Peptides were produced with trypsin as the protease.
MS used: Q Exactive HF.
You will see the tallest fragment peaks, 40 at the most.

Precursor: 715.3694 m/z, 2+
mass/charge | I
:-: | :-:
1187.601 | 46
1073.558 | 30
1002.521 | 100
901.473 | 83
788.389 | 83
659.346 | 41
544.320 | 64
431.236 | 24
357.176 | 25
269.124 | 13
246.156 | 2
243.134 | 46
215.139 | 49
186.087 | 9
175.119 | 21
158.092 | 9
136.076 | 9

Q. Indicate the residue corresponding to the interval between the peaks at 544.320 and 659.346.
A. Delta = 115.026; match: aspartate (D) (residue mass 115.027).

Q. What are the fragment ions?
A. 1002.52 is y(9), 788.39 is y(7), 901.47 is y(8), 544.32 is y(5), 215.14 is a(2), 1187.60 is y(11), 243.13 is b(2), 659.35 is y(6), 1073.56 is y(10), 357.18 is b(3), 431.24 is y(4), 175.12 is y(1), 158.09 is y(1)-NH3, 186.09 is int(NA), 246.16 is y(2)

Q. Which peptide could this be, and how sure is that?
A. LENATIEDLGQAR [confident]

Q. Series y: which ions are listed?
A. y1, y2, y4, y5, y6, y7, y8, y9, y10 and y11.